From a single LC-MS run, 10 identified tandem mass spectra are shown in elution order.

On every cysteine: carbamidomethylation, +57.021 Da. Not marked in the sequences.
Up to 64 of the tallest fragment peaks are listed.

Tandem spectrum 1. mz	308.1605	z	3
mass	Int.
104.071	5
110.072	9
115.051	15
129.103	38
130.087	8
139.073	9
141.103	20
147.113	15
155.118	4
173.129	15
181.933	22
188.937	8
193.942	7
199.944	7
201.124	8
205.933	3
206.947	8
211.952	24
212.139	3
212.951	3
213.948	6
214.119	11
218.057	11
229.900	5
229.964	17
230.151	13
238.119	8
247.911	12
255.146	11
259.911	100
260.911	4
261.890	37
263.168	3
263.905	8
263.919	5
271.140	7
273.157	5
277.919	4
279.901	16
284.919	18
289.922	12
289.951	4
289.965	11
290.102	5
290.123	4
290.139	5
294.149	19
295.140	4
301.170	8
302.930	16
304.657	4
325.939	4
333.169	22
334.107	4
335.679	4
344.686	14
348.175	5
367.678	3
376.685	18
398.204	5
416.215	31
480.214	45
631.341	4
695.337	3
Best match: NISNTVM[+15.9949]K
How sure: 90%
Mods: oxidation on M7; Error: +0.8 ppm; Bond coverage: 4 of 7; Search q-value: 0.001; Neutral mass: 921.460 Da
Peak assignments: 129.103 y1-H2O, 130.087 y1-NH3, 147.113 y1, 230.151 y2-CH4SO, 294.149 y2, 304.657 y5^2, 348.175 y6^2, 631.341 y6-CH4SO, 695.337 y6

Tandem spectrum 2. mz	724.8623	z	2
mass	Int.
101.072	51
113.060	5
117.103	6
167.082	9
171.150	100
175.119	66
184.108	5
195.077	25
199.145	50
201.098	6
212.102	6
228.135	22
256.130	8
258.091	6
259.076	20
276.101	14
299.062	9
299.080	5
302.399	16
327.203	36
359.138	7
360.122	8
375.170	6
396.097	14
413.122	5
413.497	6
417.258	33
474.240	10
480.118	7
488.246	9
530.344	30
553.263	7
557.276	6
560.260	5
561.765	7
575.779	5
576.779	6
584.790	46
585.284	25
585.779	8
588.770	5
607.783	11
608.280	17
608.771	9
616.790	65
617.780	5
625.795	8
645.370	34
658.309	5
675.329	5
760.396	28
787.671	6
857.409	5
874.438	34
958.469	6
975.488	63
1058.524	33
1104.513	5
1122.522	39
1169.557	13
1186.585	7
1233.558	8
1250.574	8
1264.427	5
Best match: VVQM[+15.9949]TNDDIK[+114.0429]R
How sure: 99%
Mods: oxidation on M4 and a diglycine remnant of ubiquitin on K10; Error: +0.8 ppm; Bond coverage: 10 of 10; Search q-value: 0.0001; Neutral mass: 1447.710 Da
Peak assignments: 101.072 imm(Q), 171.150 a2, 175.119 y1, 199.145 b2, 228.135 int VQ, 276.101 int QM[+15.9949], 327.203 b3, 375.170 int VQM[+15.9949], 417.258 y2, 474.240 b4, 488.246 y7^2, 530.344 y3, 557.276 b5-H2O, 561.765 y8^2, 616.790 y9-H2O^2, 625.795 y9^2, 645.370 y4, 675.329 y10^2, 760.396 y5, 857.409 y6-NH3, 874.438 y6, 958.469 y7-NH3, 975.488 y7, 1058.524 y8-CH4SO, 1104.513 y8-H2O, 1122.522 y8, 1186.585 y9-CH4SO, 1233.558 y9-NH3, 1250.574 y9

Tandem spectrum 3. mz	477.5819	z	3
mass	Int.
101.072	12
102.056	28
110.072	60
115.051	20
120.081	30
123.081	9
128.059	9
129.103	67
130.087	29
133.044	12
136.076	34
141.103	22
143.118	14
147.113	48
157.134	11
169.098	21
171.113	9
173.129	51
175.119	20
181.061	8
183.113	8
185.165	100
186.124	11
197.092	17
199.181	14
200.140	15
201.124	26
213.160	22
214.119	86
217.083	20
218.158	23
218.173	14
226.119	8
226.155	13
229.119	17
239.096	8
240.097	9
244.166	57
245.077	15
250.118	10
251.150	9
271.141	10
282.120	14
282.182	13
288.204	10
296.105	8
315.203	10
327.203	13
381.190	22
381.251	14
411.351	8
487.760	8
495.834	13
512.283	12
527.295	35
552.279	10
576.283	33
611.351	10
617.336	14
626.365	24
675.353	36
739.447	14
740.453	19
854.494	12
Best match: VLDEGK[+114.0429]VNM[+15.9949]APK
How sure: 99%
Mods: a diglycine remnant of ubiquitin on K6 and oxidation on M9; Error: +0.2 ppm; Bond coverage: 8 of 11; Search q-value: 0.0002; Neutral mass: 1429.724 Da
Peak assignments: 102.056 imm(E), 129.103 y1-H2O, 130.087 y1-NH3, 147.113 y1, 185.165 a2, 213.160 b2, 226.155 y2-H2O, 244.166 y2, 315.203 y3, 487.760 y8^2, 512.283 y5-CH4SO, 552.279 y9^2, 576.283 y5, 611.351 y6-CH4SO, 675.353 y6

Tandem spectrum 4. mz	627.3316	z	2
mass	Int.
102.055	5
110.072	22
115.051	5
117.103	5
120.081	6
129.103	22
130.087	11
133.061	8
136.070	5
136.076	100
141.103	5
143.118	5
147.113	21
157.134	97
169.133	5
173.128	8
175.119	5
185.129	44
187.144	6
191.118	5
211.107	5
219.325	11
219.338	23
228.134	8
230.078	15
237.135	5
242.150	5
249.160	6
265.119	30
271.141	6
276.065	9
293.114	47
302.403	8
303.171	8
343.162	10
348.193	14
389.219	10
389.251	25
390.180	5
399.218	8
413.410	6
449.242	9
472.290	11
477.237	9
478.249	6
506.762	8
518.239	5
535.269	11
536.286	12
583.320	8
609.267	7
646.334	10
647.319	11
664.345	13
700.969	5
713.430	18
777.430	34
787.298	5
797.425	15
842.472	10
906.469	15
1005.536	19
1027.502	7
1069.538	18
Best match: AIYELQM[+15.9949]K[+114.0429]K
How sure: 99%
Mods: oxidation on M7 and a diglycine remnant of ubiquitin on K8; Error: +0.1 ppm; Bond coverage: 7 of 8; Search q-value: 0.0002; Neutral mass: 1252.649 Da
Peak assignments: 102.055 imm(E), 129.103 y1-H2O, 130.087 y1-NH3, 136.076 imm(Y), 147.113 y1, 157.134 a2, 185.129 b2, 242.150 int LQ, 265.119 int YE-CO, 293.114 int YE, 348.193 b3, 389.219 y5^2, 389.251 y2, 390.180 int M[+15.9949]K[+114.0429], 449.242 a4, 472.290 y3-CH4SO, 477.237 b4, 518.239 int QM[+15.9949]K[+114.0429], 535.269 y7^2, 536.286 y3, 646.334 y4-H2O, 647.319 y4-NH3, 664.345 y4, 713.430 y5-CH4SO, 777.430 y5, 842.472 y6-CH4SO, 906.469 y6, 1005.536 y7-CH4SO, 1069.538 y7

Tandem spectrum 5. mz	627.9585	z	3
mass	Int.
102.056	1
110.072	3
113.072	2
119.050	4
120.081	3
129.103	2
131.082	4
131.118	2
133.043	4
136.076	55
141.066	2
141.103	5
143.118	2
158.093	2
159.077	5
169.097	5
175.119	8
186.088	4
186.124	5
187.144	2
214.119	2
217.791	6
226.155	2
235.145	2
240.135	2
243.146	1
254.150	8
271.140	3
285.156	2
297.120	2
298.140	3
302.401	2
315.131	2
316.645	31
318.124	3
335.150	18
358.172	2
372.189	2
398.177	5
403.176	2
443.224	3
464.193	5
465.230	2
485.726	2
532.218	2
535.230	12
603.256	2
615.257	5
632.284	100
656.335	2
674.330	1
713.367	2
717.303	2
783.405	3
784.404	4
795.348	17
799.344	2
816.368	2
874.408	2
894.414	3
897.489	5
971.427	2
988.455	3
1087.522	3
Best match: GTICK[+114.0429]EANVYPAECR
How sure: 99%
Mods: a diglycine remnant of ubiquitin on K5; Error: +1.5 ppm; Bond coverage: 10 of 14; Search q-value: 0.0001; Neutral mass: 1880.854 Da
Peak assignments: 102.056 imm(E), 131.082 a2, 133.043 imm(C(cam)), 136.076 imm(Y), 141.066 b2-H2O, 141.103 int PA-CO, 158.093 y1-NH3, 159.077 b2, 169.097 int PA, 175.119 y1, 186.088 int AN, 186.124 int NV-CO, 214.119 int NV, 254.150 b3-H2O, 285.156 int ANV, 297.120 int EAN-H2O, 298.140 int PAE, 315.131 int EAN, 316.645 y5^2, 318.124 y2-NH3, 335.150 y2, 372.189 int K[+114.0429]E, 398.177 y6^2, 403.176 int CK[+114.0429], 443.224 int K[+114.0429]EA, 464.193 y3, 485.726 b8-H2O^2, 532.218 int CK[+114.0429]E, 535.230 y4, 603.256 int CK[+114.0429]EA, 615.257 y5-NH3, 632.284 y5, 674.330 b5, 795.348 y6, 874.408 b7, 894.414 y7, 971.427 b8-NH3, 988.455 b8, 1087.522 b9

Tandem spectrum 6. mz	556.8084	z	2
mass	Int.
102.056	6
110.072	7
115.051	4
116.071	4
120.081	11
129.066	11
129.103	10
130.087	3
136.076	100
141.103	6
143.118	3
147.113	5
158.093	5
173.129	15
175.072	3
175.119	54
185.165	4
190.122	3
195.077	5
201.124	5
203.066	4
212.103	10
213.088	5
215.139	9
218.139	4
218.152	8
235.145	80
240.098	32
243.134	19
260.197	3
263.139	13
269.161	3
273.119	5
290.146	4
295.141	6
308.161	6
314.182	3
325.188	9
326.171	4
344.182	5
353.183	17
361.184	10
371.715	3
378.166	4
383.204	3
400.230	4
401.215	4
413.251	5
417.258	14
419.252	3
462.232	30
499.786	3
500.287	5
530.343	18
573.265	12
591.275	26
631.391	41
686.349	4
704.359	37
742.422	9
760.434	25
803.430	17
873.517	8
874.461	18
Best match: [-17.0265]-QQLETLK[+114.0429]R
How sure: 99%
Mods: cyclisation to pyroglutamate on the N-terminus and a diglycine remnant of ubiquitin on K7; Error: +3.3 ppm; Bond coverage: 6 of 7; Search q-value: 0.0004; Neutral mass: 1111.602 Da
Peak assignments: 102.056 imm(E), 158.093 y1-NH3, 175.119 y1, 212.103 a2, 240.098 b2, 325.188 a3, 326.171 int LET-H2O, 344.182 int LET, 353.183 b3, 371.715 y5-H2O^2, 400.230 y2-NH3, 417.258 y2, 530.343 y3, 631.391 y4, 742.422 y5-H2O, 760.434 y5, 873.517 y6

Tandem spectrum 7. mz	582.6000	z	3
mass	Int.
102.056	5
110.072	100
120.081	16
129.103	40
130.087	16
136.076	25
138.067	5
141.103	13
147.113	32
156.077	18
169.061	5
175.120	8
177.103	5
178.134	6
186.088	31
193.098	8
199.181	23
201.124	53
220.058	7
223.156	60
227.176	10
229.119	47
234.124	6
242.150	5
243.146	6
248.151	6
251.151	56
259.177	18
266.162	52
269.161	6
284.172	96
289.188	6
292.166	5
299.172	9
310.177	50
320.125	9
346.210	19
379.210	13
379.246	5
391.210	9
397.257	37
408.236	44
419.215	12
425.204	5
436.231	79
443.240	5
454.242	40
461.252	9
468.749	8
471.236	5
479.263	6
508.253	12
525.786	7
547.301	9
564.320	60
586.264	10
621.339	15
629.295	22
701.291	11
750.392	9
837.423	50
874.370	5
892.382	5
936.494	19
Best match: HIGYDDSSK[+114.0429]GFDYK
How sure: 99%
Mods: a diglycine remnant of ubiquitin on K9; Error: +5.1 ppm; Bond coverage: 8 of 13; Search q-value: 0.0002; Neutral mass: 1744.778 Da
Peak assignments: 110.072 imm(H), 120.081 imm(F), 129.103 y1-H2O, 130.087 y1-NH3, 136.076 imm(Y), 147.113 y1, 223.156 a2, 251.151 b2, 292.166 y2-H2O, 310.177 y2, 320.125 int GFD, 425.204 y3, 443.240 a4, 471.236 b4, 586.264 b5, 629.295 y5, 701.291 b6

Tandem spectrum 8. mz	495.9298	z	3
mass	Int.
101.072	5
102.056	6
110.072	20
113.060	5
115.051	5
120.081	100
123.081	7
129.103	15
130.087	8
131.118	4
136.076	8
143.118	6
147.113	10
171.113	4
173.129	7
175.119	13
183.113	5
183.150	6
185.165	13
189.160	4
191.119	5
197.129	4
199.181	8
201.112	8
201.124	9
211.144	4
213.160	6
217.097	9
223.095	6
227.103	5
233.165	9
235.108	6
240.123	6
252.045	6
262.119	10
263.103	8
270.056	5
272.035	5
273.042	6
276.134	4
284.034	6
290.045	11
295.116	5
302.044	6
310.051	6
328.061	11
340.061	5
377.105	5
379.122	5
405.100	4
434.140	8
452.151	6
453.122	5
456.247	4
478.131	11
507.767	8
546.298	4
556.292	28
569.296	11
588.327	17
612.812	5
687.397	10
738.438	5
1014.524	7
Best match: GGFLPPEEIK[+114.0429]ER
How sure: 99%
Mods: a diglycine remnant of ubiquitin on K10; Error: +3.5 ppm; Bond coverage: 6 of 11; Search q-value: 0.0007; Neutral mass: 1484.768 Da
Peak assignments: 102.056 imm(E), 115.051 b2, 120.081 imm(F), 175.119 y1, 262.119 b3, 507.767 y7^2, 546.298 y3, 556.292 y8^2, 1014.524 y7

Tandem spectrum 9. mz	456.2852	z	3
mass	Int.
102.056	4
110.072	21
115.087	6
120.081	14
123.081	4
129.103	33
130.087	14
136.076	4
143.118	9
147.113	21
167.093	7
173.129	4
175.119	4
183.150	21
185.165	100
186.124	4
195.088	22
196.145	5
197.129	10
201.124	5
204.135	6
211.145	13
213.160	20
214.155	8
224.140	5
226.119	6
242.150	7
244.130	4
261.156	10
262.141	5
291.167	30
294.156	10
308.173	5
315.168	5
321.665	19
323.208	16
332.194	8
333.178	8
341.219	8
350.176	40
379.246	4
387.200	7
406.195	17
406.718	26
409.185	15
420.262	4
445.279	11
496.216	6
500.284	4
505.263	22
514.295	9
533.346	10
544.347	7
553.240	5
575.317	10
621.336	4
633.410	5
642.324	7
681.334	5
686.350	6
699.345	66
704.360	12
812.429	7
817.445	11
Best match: ISGK[+114.0429]PILVLANK
How sure: 90%
Mods: a diglycine remnant of ubiquitin on K4; Error: -0.4 ppm; Bond coverage: 7 of 11; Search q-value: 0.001; Neutral mass: 1365.834 Da
Peak assignments: 129.103 y1-H2O, 130.087 y1-NH3, 147.113 y1, 173.129 a2, 201.124 b2, 244.130 y2-NH3, 261.156 y2, 315.168 y3-NH3, 332.194 y3, 445.279 y4, 500.284 b4, 544.347 y5

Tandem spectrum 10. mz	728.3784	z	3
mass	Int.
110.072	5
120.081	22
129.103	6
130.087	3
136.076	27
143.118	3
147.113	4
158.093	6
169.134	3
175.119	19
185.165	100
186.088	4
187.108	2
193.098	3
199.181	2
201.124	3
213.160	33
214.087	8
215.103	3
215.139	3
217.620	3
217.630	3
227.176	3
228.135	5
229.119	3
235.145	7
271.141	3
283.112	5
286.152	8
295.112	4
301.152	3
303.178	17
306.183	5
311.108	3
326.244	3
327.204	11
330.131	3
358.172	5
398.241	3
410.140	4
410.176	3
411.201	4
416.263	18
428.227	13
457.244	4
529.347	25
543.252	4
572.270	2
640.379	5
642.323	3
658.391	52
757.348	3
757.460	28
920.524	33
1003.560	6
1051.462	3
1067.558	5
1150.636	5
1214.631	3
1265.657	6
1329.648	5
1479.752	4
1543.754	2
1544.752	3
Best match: VINAK[+114.0429]DVDFM[+15.9949]YVELIQR
How sure: 99%
Mods: a diglycine remnant of ubiquitin on K5 and oxidation on M10; Error: +1.9 ppm; Bond coverage: 14 of 16; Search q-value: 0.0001; Neutral mass: 2182.113 Da
Peak assignments: 120.081 imm(F), 136.076 imm(Y), 158.093 y1-NH3, 175.119 y1, 185.165 a2, 186.088 int NA, 187.108 int DV-CO, 199.181 int LI-CO, 201.124 int VE-CO, 213.160 b2, 215.103 int DV, 227.176 int LI, 228.135 int IN, 229.119 int VE, 283.112 int M[+15.9949]Y-CO, 286.152 y2-NH3, 295.112 int FM[+15.9949], 303.178 y2, 311.108 int M[+15.9949]Y, 327.204 b3, 330.131 int DVD, 358.172 int K[+114.0429]D, 398.241 b4, 410.140 int DFM[+15.9949], 410.176 int M[+15.9949]YV, 416.263 y3, 428.227 int NAK[+114.0429], 457.244 int K[+114.0429]DV, 529.347 y4, 543.252 int NAK[+114.0429]D, 572.270 int K[+114.0429]DVD, 640.379 b5, 658.391 y5, 757.460 y6, 920.524 y7, 1003.560 y8-CH4SO, 1067.558 y8, 1150.636 y9-CH4SO, 1214.631 y9, 1265.657 y10-CH4SO, 1329.648 y10, 1479.752 y12-CH4SO, 1543.754 y12, 1544.752 y12 iso1

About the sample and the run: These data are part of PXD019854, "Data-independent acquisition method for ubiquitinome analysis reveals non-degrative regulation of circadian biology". Biological source: Homo sapiens. Sample conditions: strain: U2OS; material: cells; treatment: MG132 (proteasome inhibitor); dose: 10 µM; time: 4 h; medium: DMEM with 10% fetal bovine serum; extract: diGly (K-ε-GG) antibody enrichment; fraction: pool P1. enzyme=trypsin. Instrument: Q Exactive, HCD.